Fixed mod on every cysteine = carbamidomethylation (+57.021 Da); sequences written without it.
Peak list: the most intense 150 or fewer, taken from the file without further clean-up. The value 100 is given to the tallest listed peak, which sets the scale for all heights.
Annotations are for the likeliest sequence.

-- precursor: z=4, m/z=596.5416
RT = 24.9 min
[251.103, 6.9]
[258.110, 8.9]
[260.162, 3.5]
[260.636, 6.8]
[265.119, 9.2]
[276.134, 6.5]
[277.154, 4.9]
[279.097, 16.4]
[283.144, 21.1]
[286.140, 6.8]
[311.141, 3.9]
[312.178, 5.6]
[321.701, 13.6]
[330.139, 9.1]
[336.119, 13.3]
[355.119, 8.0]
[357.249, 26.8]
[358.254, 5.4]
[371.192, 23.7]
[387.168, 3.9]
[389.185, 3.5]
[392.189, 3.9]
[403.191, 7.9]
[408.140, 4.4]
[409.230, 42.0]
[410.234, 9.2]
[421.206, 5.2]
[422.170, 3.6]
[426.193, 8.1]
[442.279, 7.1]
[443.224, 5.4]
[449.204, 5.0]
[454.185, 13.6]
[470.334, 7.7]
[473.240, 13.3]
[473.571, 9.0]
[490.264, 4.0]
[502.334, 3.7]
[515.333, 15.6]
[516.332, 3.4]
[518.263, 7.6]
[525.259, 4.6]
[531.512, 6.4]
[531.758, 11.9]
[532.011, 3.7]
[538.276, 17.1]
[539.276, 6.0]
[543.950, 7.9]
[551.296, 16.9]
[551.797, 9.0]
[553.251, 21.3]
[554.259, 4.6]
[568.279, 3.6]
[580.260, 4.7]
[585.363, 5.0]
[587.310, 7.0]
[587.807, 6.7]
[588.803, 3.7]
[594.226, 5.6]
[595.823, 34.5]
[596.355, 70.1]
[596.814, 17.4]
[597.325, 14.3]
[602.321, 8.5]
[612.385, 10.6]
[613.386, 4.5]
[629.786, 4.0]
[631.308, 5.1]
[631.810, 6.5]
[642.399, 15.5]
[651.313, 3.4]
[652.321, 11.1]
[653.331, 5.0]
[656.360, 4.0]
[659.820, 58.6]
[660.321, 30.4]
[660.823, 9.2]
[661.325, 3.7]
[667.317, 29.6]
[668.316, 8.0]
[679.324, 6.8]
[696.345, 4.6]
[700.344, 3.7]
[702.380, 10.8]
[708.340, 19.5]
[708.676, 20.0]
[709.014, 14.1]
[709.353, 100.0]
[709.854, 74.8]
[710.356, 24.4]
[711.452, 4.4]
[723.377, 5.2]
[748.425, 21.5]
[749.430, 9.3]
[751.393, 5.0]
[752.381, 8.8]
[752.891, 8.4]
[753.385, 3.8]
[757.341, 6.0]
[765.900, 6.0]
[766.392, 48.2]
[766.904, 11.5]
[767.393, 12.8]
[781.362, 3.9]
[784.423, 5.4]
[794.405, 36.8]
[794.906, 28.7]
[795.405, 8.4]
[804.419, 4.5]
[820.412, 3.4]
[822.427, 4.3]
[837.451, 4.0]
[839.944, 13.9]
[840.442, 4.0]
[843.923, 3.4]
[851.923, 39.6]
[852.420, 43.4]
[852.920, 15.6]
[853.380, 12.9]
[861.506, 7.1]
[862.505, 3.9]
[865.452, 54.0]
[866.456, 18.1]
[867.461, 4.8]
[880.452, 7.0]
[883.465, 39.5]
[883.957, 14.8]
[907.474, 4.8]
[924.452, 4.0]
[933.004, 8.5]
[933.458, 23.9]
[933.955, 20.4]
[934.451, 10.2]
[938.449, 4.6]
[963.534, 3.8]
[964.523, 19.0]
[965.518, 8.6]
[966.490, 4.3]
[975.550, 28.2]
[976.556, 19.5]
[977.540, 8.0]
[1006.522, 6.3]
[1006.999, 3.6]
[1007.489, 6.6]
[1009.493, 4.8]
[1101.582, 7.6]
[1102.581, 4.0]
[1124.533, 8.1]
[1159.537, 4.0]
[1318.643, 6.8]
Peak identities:
251.103,internal-YD-CO
258.110,internal-EQ
260.636,y4-H2O^2
276.134,internal-QF
279.097,internal-YD
283.144,internal-FY-CO
286.140,internal-DGI
311.141,internal-FY
312.178,y2
336.119,internal-YDG
355.119,internal-GCH
371.192,b3
409.230,y3
410.234,y3+i
421.206,y10^3
449.204,internal-YDGI
454.185,internal-VGCH
473.240,y12^3
473.571,y12^3+i
490.264,a4
518.263,b4
538.276,y4
539.276,y4+i
551.296,y9^2
551.797,y9^2+i
568.279,y15^3
631.308,y10^2
631.810,y10^2+i
651.313,y11-NH3^2
659.820,y11^2
660.321,y11^2+i
660.823,y11^2+2i
661.325,y11^2+3i
667.317,y5
668.316,y5+i
700.344,y12-H2O^2
709.353,y12^2
709.854,y12^2+i
710.356,y12^2+2i
765.900,y13^2
766.392,y6
767.393,y6+i
794.405,y14^2
794.906,y14^2+i
795.405,y14^2+2i
851.923,y15^2
852.420,y15^2+i
852.920,y15^2+2i
853.380,b7
865.452,y7
866.456,y7+i
867.461,y7+2i
924.452,y16-H2O^2
933.458,y16^2
933.955,y16^2+i
934.451,y16^2+2i
964.523,y8
965.518,y8+i
1006.999,y17^2
1101.582,y9
1102.581,y9+i
1318.643,y11
Peptide: LEQFYDGIVGCHVVVEEPHR
Confidence in the match: secure
Runners-up: n/a
Mods: only the fixed ones; Chemical formula: C106H159N29O32S; Calculated monoisotopic mass: 2382.1427 Da; Bond coverage: 16 of 19; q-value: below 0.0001; From protein: Sigma 54 modulation protein (MXAN_0457, Q1DF46); Residues: 29-48; Residues the ladder does not order: L1-Q3, H19-R20
Likely interfering peptide: SQNLYDIPLK (2+, m/z 595.82): b3 330.139, y3 357.249, b4 443.224, y4 470.334, y5 585.363, y6 748.425, y7 861.506, y8 975.550

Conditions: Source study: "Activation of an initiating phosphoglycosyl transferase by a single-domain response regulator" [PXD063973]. The sample under study is from Myxococcus xanthus DK 1622. The sample: strain: DK1622 background; material: cells. Digested with trypsin. Fragmentation by HCD; spectra measured on Orbitrap Exploris 480.